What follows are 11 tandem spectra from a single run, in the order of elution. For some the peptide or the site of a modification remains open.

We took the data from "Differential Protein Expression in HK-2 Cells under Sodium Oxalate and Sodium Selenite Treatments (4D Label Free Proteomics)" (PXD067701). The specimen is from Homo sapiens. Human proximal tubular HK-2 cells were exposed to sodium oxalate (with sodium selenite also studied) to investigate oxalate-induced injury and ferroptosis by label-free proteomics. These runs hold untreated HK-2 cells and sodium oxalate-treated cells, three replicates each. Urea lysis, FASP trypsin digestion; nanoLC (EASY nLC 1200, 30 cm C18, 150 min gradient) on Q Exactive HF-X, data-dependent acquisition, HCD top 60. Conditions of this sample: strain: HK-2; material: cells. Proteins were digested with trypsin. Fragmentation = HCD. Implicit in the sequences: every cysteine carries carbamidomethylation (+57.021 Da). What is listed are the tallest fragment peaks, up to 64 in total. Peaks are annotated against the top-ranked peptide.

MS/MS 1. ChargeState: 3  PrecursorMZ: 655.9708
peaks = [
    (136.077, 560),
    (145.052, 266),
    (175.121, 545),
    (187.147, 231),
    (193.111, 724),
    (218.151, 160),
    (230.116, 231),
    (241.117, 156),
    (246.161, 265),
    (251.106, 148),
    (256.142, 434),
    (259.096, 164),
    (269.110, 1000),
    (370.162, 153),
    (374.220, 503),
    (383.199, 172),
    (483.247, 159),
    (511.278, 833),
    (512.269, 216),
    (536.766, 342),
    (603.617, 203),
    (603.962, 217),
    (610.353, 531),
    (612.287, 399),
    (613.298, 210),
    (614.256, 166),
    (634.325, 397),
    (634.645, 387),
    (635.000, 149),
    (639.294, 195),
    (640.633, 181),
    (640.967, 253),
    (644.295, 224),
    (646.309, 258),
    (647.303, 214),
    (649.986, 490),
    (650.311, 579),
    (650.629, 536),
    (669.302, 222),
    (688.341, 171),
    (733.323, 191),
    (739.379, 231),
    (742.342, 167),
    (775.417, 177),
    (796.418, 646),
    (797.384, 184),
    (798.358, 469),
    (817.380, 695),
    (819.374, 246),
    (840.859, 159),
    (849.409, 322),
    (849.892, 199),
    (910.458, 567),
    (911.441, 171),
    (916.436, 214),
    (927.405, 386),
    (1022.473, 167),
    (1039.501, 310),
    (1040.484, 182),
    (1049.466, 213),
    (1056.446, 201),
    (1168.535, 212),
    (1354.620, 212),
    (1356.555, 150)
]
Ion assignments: 175.121 = y_1+ +R; 246.161 = y_2+ +A; 374.220 = y_3+ +Q; 511.278 = y_4+ +H; 256.142 = y_4++; 610.353 = y_5+ +V; 739.379 = y_6+ +E; 796.418 = y_7+ +G; 910.458 = y_8+ +N; 1039.501 = y_9+ +E; 1168.535 = y_10+ +E; 1354.620 = y_12+ +GE; 742.342 = y_13++ +E; 849.409 = y_15++ +TL; 269.110 = b_2+ +HM; 370.162 = b_3+ +T; 483.247 = b_4+ +L; 612.287 = b_5+ +E; 669.302 = b_6+ +G; 798.358 = b_7+ +E; 927.405 = b_8+ +E; 1056.446 = b_9+ +E; 614.256 = b_11++ +NG; 1356.555 = b_12+ +E; 1022.473 = y_9-NH3+; 733.323 = y_13-H2O++; 241.117 = a_2+; 259.096 = int. EE
Plausible peptides:
1) HMTLEGEEENGEVHQAR [firm, 99%]

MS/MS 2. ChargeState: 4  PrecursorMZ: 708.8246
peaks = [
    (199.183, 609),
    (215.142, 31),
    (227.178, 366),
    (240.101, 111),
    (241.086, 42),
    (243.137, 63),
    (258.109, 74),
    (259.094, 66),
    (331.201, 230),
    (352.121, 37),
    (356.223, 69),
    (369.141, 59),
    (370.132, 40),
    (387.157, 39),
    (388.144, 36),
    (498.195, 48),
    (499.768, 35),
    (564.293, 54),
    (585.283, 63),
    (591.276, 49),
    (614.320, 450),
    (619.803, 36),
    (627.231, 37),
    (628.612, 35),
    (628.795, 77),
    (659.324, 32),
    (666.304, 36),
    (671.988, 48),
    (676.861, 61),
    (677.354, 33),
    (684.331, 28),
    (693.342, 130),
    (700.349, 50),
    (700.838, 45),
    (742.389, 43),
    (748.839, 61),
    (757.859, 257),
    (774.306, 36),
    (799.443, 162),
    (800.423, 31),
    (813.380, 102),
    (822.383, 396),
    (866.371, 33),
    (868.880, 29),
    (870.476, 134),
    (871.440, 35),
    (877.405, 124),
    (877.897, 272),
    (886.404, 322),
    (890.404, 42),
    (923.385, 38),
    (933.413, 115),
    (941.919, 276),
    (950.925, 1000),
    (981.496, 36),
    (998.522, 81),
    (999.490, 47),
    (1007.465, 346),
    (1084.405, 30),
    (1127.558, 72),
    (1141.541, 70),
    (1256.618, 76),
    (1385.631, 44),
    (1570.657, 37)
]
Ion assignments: 866.371 = y_14++; 923.385 = y_15++ +N; 890.404 = b_16-NH3++
Plausible peptides:
1) HHVELDQQNGEVDGHTICQHCYR [tentative, 60%]

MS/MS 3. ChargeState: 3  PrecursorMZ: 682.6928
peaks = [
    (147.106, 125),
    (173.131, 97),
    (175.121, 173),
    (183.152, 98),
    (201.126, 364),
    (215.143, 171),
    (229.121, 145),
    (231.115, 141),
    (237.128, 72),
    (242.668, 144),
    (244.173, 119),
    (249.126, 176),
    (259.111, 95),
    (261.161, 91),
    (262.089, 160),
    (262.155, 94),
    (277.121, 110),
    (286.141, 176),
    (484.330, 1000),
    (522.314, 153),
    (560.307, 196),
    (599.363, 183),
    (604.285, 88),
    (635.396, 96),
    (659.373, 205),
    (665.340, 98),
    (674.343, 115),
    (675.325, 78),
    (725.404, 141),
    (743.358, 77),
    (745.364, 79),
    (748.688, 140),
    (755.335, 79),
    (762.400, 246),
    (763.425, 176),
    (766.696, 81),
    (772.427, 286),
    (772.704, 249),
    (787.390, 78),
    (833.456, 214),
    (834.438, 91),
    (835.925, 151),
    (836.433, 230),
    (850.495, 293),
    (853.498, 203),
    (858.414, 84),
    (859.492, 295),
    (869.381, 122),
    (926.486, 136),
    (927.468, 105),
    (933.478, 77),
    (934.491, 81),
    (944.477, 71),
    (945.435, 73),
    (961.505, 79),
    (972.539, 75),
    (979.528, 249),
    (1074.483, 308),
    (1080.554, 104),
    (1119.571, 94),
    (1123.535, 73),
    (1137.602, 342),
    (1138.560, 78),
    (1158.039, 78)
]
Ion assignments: 261.161 = y_2+ +NK; 560.307 = y_5+ +DIA; 659.373 = y_6+ +V; 859.492 = y_8+ +SI; 944.477 = y_17++; 858.414 = b_8+; 945.435 = b_9+ +S; 1074.483 = b_10+ +E; 835.925 = y_15-NH3++; 836.433 = y_15-NH3++ iso1
Plausible peptides:
1) TGEADREVSEISIVDIANK [good, 90%]

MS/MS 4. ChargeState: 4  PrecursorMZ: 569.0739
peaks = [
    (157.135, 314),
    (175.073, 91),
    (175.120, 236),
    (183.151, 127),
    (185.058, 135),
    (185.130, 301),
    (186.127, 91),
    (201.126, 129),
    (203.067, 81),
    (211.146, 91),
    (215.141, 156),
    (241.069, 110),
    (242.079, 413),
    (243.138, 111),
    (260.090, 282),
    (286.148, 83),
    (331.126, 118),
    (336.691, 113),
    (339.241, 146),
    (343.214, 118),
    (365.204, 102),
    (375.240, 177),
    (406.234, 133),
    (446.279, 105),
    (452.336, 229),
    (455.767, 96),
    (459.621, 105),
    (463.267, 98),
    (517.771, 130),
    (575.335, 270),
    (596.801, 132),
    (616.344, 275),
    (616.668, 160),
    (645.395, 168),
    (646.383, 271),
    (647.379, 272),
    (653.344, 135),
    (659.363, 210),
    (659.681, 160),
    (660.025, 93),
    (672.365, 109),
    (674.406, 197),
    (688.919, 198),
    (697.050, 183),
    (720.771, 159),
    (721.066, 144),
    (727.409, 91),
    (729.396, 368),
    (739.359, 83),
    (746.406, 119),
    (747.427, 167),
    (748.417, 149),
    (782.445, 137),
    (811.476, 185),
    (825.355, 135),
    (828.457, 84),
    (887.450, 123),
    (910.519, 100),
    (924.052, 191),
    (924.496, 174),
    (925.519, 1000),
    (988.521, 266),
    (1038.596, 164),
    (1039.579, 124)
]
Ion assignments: 175.120 = y_1+ +R; 575.335 = y_4+ +WTI; 674.406 = y_5+ +V; 811.476 = y_6+ +H; 406.234 = y_6++; 910.519 = y_7+ +V; 455.767 = y_7++; 1039.579 = y_8+ +E; 616.344 = y_15+++; 988.521 = y_16++ +E; 659.363 = y_16+++; 697.050 = y_17+++ +L; 185.130 = b_2+ +IA; 186.127 = y_3-H2O++; 157.135 = a_2+
Plausible peptides:
1) IALETERPPQVEVHVWTIR [firm, 99%]

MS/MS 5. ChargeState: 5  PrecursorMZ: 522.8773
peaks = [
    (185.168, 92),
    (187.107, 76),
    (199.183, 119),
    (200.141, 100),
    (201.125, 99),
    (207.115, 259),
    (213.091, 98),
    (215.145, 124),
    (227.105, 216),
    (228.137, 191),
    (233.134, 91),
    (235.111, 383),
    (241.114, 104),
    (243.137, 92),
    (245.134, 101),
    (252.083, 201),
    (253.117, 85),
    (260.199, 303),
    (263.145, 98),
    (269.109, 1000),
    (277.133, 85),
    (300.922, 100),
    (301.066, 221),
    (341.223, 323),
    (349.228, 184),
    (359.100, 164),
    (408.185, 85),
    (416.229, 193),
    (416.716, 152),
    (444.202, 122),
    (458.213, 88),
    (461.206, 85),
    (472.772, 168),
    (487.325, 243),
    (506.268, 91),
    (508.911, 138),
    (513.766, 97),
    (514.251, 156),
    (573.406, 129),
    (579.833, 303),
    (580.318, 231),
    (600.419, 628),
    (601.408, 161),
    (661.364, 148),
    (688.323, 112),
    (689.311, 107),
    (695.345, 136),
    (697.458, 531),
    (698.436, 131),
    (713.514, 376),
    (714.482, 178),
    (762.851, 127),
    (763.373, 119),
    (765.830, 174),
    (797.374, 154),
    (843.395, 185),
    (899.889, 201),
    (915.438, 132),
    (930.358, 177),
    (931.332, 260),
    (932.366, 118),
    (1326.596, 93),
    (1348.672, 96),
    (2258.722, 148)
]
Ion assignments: 260.199 = y_2+ +LK; 487.325 = y_4+ +NL; 600.419 = y_5+ +I; 269.109 = b_2+ +MH; 915.438 = b_8+; 458.213 = b_8++; 762.851 = b_13++; 508.911 = b_13+++; 899.889 = b_15++ +CN; 241.114 = a_2+; 341.223 = int. LIN
Plausible peptides:
1) MHPDLSPHLHTEECNVLINLLK [good, 90%]

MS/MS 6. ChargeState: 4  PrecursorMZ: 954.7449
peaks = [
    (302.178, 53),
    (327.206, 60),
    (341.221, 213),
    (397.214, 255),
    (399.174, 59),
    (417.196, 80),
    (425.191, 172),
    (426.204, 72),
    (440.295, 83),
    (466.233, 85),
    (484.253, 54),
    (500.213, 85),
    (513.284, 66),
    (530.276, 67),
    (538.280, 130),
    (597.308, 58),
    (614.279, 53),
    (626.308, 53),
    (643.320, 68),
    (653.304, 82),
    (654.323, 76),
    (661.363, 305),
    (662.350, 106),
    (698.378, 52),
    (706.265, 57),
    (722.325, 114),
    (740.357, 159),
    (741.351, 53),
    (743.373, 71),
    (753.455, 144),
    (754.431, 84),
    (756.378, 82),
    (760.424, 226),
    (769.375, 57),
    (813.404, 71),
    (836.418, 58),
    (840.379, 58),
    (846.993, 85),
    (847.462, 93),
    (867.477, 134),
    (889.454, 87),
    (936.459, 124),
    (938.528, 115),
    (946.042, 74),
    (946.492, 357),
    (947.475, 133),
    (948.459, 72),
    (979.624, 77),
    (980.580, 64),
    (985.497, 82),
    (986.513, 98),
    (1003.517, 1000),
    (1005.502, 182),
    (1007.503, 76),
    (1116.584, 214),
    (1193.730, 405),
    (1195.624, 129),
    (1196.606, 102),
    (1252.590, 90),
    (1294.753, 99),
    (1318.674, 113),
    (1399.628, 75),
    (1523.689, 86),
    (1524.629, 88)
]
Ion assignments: 661.363 = y_6+; 760.424 = y_7+ +V; 889.454 = y_8+ +E; 946.492 = y_9+ +G; 1003.517 = y_10+ +G; 1116.584 = y_11+ +I; 341.221 = b_3+ +LQV; 440.295 = b_4+ +V; 867.477 = b_8+; 938.528 = b_9+ +A; 1195.624 = b_23++; 985.497 = y_10-H2O+; 813.404 = y_15-NH3++; 327.206 = int. QVV
Plausible peptides:
1) LQVVQADIASIDSDAVVHPTNTDFYIGGEVGNTLEK [good, 90%]

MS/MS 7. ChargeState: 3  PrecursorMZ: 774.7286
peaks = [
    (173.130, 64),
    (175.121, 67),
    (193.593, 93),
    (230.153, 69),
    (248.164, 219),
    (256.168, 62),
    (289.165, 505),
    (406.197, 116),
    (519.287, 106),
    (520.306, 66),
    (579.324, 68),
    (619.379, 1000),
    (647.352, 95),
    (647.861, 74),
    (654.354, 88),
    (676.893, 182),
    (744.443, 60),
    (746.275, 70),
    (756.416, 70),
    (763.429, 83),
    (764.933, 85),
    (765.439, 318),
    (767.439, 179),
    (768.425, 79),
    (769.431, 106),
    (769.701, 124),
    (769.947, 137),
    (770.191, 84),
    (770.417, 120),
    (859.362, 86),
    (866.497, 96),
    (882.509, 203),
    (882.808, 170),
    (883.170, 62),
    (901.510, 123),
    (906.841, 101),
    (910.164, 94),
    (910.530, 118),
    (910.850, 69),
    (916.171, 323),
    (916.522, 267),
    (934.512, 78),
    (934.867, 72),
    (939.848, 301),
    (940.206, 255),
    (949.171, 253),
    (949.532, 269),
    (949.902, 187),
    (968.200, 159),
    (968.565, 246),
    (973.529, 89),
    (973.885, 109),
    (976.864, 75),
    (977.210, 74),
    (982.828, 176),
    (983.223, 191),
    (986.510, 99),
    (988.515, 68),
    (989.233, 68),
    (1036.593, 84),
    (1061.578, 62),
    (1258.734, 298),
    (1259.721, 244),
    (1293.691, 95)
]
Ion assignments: 654.354 = y_6+; 767.439 = y_7+ +L; 866.497 = y_8+ +V; 1036.593 = y_10+ +GL; 1293.691 = y_12+ +PC; 647.352 = y_12++
Plausible peptides:
1) AVPTGDMEDLPCGLVLSSIGYK [tentative, 60%]

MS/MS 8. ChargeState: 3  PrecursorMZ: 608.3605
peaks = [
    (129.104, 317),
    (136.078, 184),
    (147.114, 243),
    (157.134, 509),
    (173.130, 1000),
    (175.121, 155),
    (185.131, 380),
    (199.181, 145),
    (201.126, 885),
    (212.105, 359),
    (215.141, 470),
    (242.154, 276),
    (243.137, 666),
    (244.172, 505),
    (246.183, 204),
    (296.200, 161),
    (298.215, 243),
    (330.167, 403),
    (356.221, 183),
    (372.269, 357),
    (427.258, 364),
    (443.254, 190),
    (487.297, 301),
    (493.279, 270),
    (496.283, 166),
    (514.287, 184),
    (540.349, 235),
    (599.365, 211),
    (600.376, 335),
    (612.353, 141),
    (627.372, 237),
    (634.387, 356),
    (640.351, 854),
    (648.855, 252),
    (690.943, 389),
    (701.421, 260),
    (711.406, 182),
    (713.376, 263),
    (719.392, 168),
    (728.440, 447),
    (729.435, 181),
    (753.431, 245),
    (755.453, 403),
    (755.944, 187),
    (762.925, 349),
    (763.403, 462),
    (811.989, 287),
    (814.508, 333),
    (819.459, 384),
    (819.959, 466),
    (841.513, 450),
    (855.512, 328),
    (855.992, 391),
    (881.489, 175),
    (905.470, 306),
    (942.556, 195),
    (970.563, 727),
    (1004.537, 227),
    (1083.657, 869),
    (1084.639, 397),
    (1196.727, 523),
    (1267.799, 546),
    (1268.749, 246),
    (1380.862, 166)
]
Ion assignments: 147.114 = y_1+ +K; 246.183 = y_2+ +V; 173.130 = y_3++ +V; 701.421 = y_6+ +QEV; 814.508 = y_7+ +L; 942.556 = y_8+ +Q; 493.279 = b_4+; 640.351 = b_5+ +F; 753.431 = b_6+ +L; 881.489 = b_7+ +Q; 129.104 = y_1-H2O+; 612.353 = a_5+
Plausible peptides:
1) HLELFLQQLQEVVVK [firm, 99%]

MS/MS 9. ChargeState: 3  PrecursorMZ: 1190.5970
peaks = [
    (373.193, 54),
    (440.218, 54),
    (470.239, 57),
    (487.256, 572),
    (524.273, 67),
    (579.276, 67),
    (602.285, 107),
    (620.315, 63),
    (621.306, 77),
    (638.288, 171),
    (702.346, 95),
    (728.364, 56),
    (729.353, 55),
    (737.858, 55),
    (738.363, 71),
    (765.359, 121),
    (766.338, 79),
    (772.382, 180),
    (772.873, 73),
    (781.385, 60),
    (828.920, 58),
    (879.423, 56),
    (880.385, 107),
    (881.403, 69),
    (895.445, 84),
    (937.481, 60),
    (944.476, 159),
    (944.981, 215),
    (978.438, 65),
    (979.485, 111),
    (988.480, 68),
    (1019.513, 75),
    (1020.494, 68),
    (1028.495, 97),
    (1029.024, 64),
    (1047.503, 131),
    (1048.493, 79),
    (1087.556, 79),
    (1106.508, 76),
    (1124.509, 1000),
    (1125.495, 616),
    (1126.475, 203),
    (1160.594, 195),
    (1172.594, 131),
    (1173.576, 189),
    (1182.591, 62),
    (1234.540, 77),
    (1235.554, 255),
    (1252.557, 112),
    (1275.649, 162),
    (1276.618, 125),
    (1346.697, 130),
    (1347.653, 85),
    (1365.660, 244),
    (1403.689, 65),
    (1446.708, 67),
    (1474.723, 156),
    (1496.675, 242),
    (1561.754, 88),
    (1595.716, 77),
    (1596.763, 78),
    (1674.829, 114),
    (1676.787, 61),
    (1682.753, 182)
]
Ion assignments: 487.256 = y_4+; 602.285 = y_5+ +D; 765.359 = y_6+ +Y; 880.385 = y_7+ +D; 1124.509 = y_9+ +PF; 1252.557 = y_10+ +Q; 1365.660 = y_11+ +L; 1496.675 = y_12+ +M; 1595.716 = y_13+ +V; 1682.753 = y_14+ +S; 1048.493 = y_18++; 579.276 = b_4+; 1047.503 = b_9+; 1160.594 = b_10+ +I; 1275.649 = b_11+ +D; 1403.689 = b_13+ +AG; 702.346 = b_13++; 1474.723 = b_14+ +A; 737.858 = b_14++; 1561.754 = b_15+ +S; 781.385 = b_15++; 1674.829 = b_16+ +I; 944.476 = b_18++ +NV; 1106.508 = y_9-H2O+; 1234.540 = y_10-H2O+; 1235.554 = y_10-NH3+; 1347.653 = y_11-H2O+; 729.353 = b_14-NH3++; 772.382 = b_15-H2O++; 772.873 = b_15-NH3++; 828.920 = b_16-H2O++; 979.485 = b_19-NH3++; 1029.024 = b_20-NH3++; 1019.513 = a_9+; 373.193 = int. MLQ; 738.363 = b_14++ iso1; 944.981 = b_18++ iso1
Plausible peptides:
1) YCVRPNSGIIDAGASINVSVMLQPFDYDPNEK [good, 90%]

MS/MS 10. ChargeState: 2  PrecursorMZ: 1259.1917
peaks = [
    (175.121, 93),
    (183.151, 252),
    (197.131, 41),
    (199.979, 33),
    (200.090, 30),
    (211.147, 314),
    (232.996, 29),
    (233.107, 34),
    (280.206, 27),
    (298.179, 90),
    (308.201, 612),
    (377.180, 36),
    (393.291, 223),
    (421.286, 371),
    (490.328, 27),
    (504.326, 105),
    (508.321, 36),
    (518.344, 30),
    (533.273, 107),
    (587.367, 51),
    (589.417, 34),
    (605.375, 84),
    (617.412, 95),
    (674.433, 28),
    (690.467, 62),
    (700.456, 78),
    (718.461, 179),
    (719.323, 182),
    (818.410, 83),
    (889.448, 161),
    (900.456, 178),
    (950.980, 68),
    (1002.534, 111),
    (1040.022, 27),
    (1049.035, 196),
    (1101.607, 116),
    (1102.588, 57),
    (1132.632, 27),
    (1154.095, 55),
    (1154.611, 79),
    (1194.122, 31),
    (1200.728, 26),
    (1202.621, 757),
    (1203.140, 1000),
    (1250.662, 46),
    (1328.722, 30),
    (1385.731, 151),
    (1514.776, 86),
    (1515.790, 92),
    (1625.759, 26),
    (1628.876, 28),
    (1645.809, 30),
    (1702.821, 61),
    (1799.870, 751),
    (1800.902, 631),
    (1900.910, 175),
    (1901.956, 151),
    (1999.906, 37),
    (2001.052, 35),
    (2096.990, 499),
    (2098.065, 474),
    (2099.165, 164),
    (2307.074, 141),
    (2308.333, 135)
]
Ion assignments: 175.121 = y_1+ +R; 377.180 = y_3+ +SD; 533.273 = y_5+ +GV; 719.323 = y_7+ +GE; 818.410 = y_8+ +V; 889.448 = y_9+ +A; 1002.534 = y_10+ +I; 1101.607 = y_11+ +V; 1328.722 = y_14+ +AGV; 1385.731 = y_15+ +G; 1514.776 = y_16+ +E; 1645.809 = y_17+ +M; 1702.821 = y_18+ +G; 1799.870 = y_19+ +P; 900.456 = y_19++; 1900.910 = y_20+ +T; 950.980 = y_20++; 1049.035 = y_22++ +PV; 1154.095 = y_24++ +PL; 1202.621 = y_25++ +P; 211.147 = b_2+ +LP; 308.201 = b_3+ +P; 421.286 = b_4+ +L; 518.344 = b_5+ +P; 617.412 = b_6+ +V; 718.461 = b_7+ +T; 1132.632 = b_11+; 1628.876 = b_17+; 1040.022 = y_22-H2O++; 1194.122 = y_25-NH3++; 700.456 = b_7-H2O+; 183.151 = a_2+; 280.206 = a_3+; 393.291 = a_4+; 1250.662 = parent-NH3++; 197.131 = int. PV; 298.179 = int. PVT; 1515.790 = y_16+ iso1
Plausible peptides:
1) LPPLPVTPGMEGAGVVIAVGEGVSDR [firm, 99%]

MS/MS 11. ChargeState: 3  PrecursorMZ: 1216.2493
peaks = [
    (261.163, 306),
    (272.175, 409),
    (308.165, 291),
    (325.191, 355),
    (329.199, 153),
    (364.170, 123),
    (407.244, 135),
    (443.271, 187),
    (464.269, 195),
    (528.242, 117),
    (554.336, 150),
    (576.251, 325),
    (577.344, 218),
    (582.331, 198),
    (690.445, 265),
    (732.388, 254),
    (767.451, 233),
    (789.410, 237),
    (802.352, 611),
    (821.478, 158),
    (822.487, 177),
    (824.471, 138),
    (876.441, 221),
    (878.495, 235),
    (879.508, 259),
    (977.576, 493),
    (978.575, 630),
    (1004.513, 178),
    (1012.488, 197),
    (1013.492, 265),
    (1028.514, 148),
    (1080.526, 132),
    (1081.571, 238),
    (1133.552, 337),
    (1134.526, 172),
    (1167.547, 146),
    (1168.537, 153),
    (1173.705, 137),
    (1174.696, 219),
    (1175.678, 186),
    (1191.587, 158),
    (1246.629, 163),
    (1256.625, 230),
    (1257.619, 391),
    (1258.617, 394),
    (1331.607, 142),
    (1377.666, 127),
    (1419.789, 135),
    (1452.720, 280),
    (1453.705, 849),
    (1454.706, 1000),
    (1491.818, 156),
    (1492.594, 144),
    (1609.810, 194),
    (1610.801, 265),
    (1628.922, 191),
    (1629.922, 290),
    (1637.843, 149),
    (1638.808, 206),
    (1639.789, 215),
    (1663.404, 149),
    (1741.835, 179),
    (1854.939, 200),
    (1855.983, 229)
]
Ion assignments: 528.242 = y_4+; 1028.514 = y_9+; 1191.587 = y_10+ +Y; 1453.705 = y_12+ +FD; 1639.789 = y_14+ +SV; 261.163 = b_2+ +IF; 443.271 = b_4-H2O+; 1741.835 = b_31-H2O++; 1454.706 = y_12+ iso1
Plausible peptides:
1) IFLSIGDDSLQETDVNMESVFDYSINSVHDEK [tentative, 60%]
Further peaks fit a co-eluting peptide: AVVHGILMGVPVPFPIPEPDGCK, 2+, precursor 1215.16. Ions: 364.170 = y_3+; 407.244 = b_4+; 464.269 = b_5+; 576.251 = y_5+; 802.352 = y_7+; 821.478 = b_8+; 977.576 = b_10+; 1012.488 = y_9+